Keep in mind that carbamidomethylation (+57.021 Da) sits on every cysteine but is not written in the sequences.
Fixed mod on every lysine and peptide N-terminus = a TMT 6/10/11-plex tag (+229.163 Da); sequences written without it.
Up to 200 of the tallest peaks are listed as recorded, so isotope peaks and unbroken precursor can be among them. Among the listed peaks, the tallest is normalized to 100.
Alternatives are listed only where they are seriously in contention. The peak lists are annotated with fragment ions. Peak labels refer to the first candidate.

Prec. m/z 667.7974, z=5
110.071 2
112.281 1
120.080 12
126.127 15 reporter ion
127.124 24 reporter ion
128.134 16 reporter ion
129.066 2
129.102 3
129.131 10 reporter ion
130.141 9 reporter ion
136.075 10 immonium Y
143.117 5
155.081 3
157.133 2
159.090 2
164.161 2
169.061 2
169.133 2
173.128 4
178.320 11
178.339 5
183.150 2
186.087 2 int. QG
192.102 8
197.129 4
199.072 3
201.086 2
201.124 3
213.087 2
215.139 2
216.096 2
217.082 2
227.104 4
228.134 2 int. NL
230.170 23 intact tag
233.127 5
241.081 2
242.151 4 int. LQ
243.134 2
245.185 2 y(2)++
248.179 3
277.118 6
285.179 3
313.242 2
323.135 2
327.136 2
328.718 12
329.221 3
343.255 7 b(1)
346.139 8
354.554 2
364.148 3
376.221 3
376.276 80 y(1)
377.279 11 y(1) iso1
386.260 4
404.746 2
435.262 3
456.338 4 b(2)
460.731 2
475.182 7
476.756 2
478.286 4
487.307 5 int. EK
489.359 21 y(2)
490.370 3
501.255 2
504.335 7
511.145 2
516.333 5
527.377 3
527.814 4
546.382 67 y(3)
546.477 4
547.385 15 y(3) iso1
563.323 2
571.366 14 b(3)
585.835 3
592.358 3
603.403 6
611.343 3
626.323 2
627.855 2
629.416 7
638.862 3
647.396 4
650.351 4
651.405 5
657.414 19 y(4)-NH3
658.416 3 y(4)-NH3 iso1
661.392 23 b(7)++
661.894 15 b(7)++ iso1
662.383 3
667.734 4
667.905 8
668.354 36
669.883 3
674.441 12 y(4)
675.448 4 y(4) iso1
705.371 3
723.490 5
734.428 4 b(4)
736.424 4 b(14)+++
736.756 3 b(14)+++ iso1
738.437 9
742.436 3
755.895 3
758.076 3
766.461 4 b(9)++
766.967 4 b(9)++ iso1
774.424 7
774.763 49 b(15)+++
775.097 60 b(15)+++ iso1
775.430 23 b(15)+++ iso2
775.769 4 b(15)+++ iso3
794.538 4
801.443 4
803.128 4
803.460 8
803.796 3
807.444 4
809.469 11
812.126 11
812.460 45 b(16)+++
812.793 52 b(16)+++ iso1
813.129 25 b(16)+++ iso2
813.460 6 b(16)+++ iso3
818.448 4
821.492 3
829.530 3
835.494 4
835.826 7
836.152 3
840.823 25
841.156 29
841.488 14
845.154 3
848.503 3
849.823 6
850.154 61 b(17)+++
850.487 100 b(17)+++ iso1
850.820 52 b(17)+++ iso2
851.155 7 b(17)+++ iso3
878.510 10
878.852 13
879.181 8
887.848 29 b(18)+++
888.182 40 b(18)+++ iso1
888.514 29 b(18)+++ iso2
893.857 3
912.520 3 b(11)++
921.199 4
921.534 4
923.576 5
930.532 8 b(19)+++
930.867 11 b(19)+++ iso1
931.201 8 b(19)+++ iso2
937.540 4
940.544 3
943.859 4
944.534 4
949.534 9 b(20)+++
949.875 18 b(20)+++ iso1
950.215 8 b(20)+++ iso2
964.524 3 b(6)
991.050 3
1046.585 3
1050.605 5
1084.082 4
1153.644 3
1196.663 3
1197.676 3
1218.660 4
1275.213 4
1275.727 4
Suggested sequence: LLDYTEKPLYENLRDILLQGLK
Confidence: 0.99
Theoretical neutral mass: 3333.9520 Da | Precursor error: -0.4 ppm | Backbone bonds with an ion: 16 of 21 | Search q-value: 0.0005 | From protein: Serine/threonine-protein kinase VRK1 (VRK1, Q99986)

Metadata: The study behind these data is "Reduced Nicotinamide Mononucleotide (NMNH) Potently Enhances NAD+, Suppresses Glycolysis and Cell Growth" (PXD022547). The sample derives from Homo sapiens. Recorded for this sample: material: cultured cells. The enzyme used for digestion was trypsin. Spectra were acquired by HCD fragmentation; the instrument was Orbitrap Fusion Lumos.